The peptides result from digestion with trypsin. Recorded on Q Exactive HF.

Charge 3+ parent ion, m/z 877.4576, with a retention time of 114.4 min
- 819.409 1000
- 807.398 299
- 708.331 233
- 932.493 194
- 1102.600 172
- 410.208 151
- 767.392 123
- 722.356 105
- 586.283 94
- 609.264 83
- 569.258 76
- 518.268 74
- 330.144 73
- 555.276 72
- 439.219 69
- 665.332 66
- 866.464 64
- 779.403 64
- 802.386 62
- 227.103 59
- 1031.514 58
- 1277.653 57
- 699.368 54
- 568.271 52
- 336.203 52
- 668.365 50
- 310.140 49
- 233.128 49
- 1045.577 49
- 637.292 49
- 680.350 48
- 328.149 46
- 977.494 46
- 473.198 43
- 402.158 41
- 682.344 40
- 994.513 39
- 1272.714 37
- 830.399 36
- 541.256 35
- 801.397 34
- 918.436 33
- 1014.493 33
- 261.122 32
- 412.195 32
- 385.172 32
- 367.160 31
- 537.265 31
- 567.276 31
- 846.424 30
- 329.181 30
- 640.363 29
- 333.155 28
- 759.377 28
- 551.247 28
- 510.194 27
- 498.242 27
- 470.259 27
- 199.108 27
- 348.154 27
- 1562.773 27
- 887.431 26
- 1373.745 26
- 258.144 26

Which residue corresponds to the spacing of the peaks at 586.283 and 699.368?
The separation is 113.085, consistent with leucine or isoleucine (L/I) at residue mass 113.084.

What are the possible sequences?
IASENAIFGQPETGLGIIPGFGGTQR (prob. 0.99)

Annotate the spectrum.
199.11 -> internal PE-CO; 227.10 -> internal PE; 310.14 -> internal PET-H2O; 328.15 -> internal PET; 329.18 -> internal TGLG; 333.16 -> internal FGQ; 385.17 -> internal PETG; 410.21 -> y8 2+; 518.27 -> y5; 555.28 -> internal PETGLG; 568.27 -> b6-H2O; 569.26 -> b6-NH3; 586.28 -> b6; 665.33 -> y6; 682.34 -> b7-NH3; 699.37 -> b7; 722.36 -> y7; 801.40 -> y8-H2O; 802.39 -> y8-NH3; 819.41 -> y8; 932.49 -> y9; 1014.49 -> b10-NH3; 1031.51 -> b10; 1045.58 -> y10; 1102.60 -> y11; 1272.71 -> y13; 1373.75 -> y14

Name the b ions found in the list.
b6, b7 and b10.

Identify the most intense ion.
m/z 819.409 corresponds to y8, i.e. the last 8 residues (PGFGGTQR), charge 1+.

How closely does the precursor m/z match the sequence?
Error in ppm: +0.4 (calculated m/z 877.4573).

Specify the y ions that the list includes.
y5, y6, y7, y8, y9, y10, y11, y13 and y14.